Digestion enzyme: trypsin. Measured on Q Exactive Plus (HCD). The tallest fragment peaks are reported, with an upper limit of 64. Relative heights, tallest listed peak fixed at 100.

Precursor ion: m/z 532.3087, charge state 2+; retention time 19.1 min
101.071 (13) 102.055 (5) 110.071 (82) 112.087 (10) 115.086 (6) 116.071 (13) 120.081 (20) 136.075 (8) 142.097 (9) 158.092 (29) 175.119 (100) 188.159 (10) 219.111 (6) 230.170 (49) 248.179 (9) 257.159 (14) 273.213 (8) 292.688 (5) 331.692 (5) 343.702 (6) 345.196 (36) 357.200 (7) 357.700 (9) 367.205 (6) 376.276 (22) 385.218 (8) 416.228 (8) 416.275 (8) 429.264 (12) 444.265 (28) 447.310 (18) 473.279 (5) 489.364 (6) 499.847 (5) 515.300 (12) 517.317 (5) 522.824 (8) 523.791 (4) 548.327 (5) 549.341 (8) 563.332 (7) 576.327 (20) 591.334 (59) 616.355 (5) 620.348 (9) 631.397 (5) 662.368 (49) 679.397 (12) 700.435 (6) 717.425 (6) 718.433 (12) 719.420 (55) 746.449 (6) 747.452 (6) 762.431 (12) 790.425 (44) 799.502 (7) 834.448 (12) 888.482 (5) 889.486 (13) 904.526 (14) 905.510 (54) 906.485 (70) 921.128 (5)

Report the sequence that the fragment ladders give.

Precursor m/z = 532.3087, charge = 2+, neutral mass = 1062.603 Da.

y series read C-terminus first; origin at water plus a proton (19.018):
y1 175.119: +156.101 = R
y? 473.279: +298.160 = a gap of unknown composition
y? 620.348: +147.069 = F
y? 719.420: +99.072 = V
MH+ - last y ion: 344.19 = D with the terminal +229.16

b ions: N-terminus first, starting mass one proton (1.007):
b1 345.196: +344.189 = D with the terminal +229.16
b2 444.265: +99.069 = V
b3 591.334: +147.069 = F
b4 662.368: +71.034 = A
b5 790.425: +128.057 = Q
b6 889.486: +99.061 = V
Gap between the last b ion and the whole peptide (MH+, less water): 156.11 = R

Matched peptide: [TMT6plex]-DVFAQVR. Calculated mass: 1062.602 Da.

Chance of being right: 99%
Interpreted peaks:
  175.119 y(1)
  473.279 y(4)
  620.348 y(5)
  719.420 y(6)
  345.196 b(1)
  444.265 b(2)
  591.334 b(3)
  662.368 b(4)
  790.425 b(5)
  889.486 b(6)
  158.092 y(1)-NH3
  257.159 y(2)-NH3
  385.218 y(3)-NH3
  416.275 a(2)
  563.332 a(3)
  762.431 a(5)
  523.791 precursor-NH3^2
  219.111 int FA
  101.071 Q immonium
  112.087 R-NH3 immonium
  120.081 F immonium
  230.170 intact tag